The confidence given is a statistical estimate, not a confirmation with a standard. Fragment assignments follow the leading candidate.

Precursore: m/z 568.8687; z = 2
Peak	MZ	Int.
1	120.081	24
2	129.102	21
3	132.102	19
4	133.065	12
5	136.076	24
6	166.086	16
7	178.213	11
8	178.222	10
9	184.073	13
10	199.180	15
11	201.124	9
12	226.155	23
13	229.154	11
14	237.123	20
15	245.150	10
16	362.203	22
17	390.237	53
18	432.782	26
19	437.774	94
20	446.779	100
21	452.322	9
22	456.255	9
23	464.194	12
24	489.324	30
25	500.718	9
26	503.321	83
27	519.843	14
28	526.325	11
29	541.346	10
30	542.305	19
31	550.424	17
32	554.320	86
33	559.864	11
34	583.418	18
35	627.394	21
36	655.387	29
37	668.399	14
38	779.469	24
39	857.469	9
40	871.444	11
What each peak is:
m/z 132.10: y(1)+ +I
m/z 583.42: y(5)+
m/z 554.32: b(4)+
m/z 779.47: b(6)+ +PK
m/z 390.24: b(6)++
m/z 446.78: b(7)++ +L
m/z 503.32: b(8)++ +I
m/z 437.77: b(7)-H2O++
m/z 526.33: a(4)+
m/z 559.86: precursor-H2O++
m/z 226.16: int. PK
m/z 452.32: int. PKLI
m/z 120.08: F immonium
Suggested sequence: RLFHPKLII (fairly confident, 90%)
Modified residues: none
Formula: C56H93N15O10
Theoretical neutral mass: 1135.7230 Da
Precursor mass error: -0.1 ppm
Intensity explained: 57%
Backbone bonds with an ion: 4 of 8
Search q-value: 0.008

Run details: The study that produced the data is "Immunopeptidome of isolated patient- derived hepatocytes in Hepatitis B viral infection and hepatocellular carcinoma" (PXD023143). Species sampled: Homo sapiens. Sample details: extract: HLA-I bound peptides (immunoprecipitation). Keep in mind that nobody digested this sample with a protease before measuring it. Fragmentation by HCD; spectra measured on Orbitrap Fusion Lumos.